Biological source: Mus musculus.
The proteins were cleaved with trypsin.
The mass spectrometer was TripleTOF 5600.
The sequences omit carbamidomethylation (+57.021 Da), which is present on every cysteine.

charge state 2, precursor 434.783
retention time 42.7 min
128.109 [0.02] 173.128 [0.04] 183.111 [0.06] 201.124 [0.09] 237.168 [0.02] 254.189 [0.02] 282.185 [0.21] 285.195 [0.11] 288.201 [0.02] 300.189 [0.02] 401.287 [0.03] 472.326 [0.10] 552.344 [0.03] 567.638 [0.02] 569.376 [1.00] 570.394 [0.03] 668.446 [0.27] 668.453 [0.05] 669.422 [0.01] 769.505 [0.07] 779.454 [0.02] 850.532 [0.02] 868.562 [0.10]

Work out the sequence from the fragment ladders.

For precursor m/z 434.783 and charge 2+: neutral mass 867.551 Da.

The y ladder begins at 19.018 (water plus a proton) and is read from the C-terminus:
y2 288.201: +269.183 = tentatively L/I + R, order unknown
y3 401.287: +113.086 = L/I
y4 472.326: +71.039 = A
y5 569.376: +97.050 = P
y6 668.446: +99.070 = V
y7 769.505: +101.059 = T
Last y ion to MH+: 99.05 = V

b ladder as read from the N-terminus, with a proton (1.007) as the base:
b2 201.124: +200.117 = tentatively L/I + S, or T + V, order unknown
b3 300.189: +99.065 = V

Combined: VTVPAL[gap 269.183]. These steps give only the mass of each gap. I and L are not distinguished.

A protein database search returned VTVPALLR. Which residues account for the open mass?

269.183: LR, 269.185 by calculation
The whole peptide comes to 867.554 Da, against 867.551 measured.

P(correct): 99%
Peak assignments: {"569.38": "y_5", "668.45": "y_6", "282.19": "b_3-H2O", "285.20": "y_5++", "472.33": "y_4", "868.56": "p", "201.12": "b_2", "769.51": "y_7", "183.11": "b_2-H2O", "173.13": "a_2", "401.29": "y_3", "552.34": "y_5-NH3", "300.19": "b_3", "288.20": "y_2"}